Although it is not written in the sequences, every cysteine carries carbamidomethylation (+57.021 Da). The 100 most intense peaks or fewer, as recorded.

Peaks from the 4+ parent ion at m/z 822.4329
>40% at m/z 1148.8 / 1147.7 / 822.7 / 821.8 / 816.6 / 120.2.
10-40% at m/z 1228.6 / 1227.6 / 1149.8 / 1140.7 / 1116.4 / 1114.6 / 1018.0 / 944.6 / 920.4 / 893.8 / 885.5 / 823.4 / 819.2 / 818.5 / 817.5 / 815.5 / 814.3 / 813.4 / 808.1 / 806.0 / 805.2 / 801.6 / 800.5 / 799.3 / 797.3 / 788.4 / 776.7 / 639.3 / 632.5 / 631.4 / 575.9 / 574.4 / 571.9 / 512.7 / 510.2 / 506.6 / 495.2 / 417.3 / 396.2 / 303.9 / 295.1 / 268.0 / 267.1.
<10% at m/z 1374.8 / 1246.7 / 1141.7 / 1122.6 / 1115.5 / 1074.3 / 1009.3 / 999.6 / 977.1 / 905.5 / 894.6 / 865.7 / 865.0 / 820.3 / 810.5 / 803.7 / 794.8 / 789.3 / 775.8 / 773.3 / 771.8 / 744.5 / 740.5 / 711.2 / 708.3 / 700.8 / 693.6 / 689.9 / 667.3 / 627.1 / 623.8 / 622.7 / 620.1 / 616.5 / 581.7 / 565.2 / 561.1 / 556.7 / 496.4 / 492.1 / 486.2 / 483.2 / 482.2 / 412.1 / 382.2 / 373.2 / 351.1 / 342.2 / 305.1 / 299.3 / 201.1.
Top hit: FFSQPFSVAEIFTGSPGIQVPLEDTIKGFK
Confidence: very high
Elemental formula: C156H232N34O44
Calculated mass: 3285.6962 Da
Mass error: +1.9 ppm
Matched intensity: 25%
Backbone bonds with an ion: 12 of 29
Protein: ATP synthase subunit beta (atpD, A0A1S1P256)
Location: 422-451
Taxon: Methylorubrum extorquens
Neutral mass: 3285.702 Da
Identified fragments:
120.2	immonium F
267.1	a(2)
295.1	b(2)
351.1	y(3)
382.2	b(3)
492.1	b(4)-H2O
510.2	b(4)
574.4	y(5)-H2O or y(10)²⁺
623.8	y(11)²⁺ or y(18)-H2O³⁺
693.6	y(6)
816.6	y(23)³⁺
865.0	y(16)²⁺
893.8	y(17)²⁺
1074.3	y(20)²⁺
1122.6	b(10)-H2O
1140.7	b(10)
1141.7	b(10) M+1
1147.7	y(10)
1246.7	y(11)
1374.8	y(12)

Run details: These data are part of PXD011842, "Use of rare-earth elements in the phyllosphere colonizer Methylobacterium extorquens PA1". Sampled organism(s): Methylorubrum extorquens PA1. Recorded for this sample: strain: PA1; material: bacterial cells; setting: in planta (Arabidopsis thaliana phyllosphere). Digestion: trypsin. Spectra were recorded on Orbitrap Fusion using HCD fragmentation. Fragment masses are of low resolution, good to about 0.5 m/z.